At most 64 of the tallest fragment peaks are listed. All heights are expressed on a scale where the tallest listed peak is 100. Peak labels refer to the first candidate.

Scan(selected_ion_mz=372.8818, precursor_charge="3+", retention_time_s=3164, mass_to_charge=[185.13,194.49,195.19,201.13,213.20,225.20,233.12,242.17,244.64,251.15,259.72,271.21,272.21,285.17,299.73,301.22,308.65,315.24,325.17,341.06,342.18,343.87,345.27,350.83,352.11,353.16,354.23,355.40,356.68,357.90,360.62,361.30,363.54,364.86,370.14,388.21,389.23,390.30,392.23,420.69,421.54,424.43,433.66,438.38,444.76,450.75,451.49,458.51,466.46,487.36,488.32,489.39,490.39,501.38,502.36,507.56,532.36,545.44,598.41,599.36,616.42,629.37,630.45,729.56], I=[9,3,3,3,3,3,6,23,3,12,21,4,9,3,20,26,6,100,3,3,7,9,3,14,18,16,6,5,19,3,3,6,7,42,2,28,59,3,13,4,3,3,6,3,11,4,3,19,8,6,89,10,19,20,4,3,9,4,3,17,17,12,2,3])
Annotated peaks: {"y1": 185.13, "b2-H2O": 233.12, "y2": 242.17, "y4^2": 244.64, "b2 or b4^2": 251.15, "y5^2": 308.65, "b5^2": 315.24, "b6^2": 364.86, "b3": 388.21, "y3": 389.23, "y3 M+1": 390.30, "b7^2": 438.38, "y4": 488.32, "y4 M+1": 489.39, "y8^2": 490.39, "b4": 501.38, "b4 M+1": 502.36, "y5-NH3": 599.36, "y5": 616.42, "b5": 629.37, "b5 M+1": 630.45}
Interpretation: HIHLQVFGR(+10) [high, 99%]
Modified residues: a heavy SILAC label on R9
Molecular formula: C45[13C]6H79N13[15N]4O11
Calculated mass: 1115.6228 Da
Precursor mass error: +0.7 ppm
Intensity explained: 60%
From protein: Acylphosphatase (acyP, A6QGV5)
Protein positions: 3-11
Protein's organism: Staphylococcus aureus

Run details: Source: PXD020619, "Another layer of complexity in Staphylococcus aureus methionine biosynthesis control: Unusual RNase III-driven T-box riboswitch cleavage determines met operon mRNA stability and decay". The sample comes from Staphylococcus aureus subsp. aureus str. Newman. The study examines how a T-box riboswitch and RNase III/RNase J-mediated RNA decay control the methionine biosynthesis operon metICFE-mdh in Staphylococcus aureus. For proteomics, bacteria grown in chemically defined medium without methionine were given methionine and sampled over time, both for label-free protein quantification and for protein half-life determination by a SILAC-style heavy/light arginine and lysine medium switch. Proteins were subjected to digestion with trypsin. Spectra were acquired by CID fragmentation. Low-resolution MS/MS; allow 0.5 m/z on fragment masses.